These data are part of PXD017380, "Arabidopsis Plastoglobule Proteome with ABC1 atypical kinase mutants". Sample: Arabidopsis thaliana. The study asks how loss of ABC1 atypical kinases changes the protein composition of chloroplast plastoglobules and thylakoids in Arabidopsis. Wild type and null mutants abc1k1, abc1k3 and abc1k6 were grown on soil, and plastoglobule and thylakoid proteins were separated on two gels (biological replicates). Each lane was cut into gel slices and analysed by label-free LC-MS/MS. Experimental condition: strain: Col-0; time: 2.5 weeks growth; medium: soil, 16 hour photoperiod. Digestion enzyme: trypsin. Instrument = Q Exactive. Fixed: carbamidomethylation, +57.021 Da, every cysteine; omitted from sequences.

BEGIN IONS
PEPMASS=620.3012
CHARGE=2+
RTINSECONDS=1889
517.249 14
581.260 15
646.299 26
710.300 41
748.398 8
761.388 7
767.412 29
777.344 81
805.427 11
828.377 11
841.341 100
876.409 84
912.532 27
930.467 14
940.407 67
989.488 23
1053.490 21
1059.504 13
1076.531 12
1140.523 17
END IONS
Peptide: VSIVMEQM[+15.9949]MR (prob. 50%) or VSIVMEQMM[+15.9949]R (prob. 50%)
Interpreted peaks (top candidate): 581.260 y4, 646.299 y5-CH4SO, 710.300 y5, 777.344 y6-CH4SO, 841.341 y6, 876.409 y7-CH4SO, 940.407 y7, 989.488 y8-CH4SO, 1053.490 y8, 1076.531 y9-CH4SO, 1140.523 y9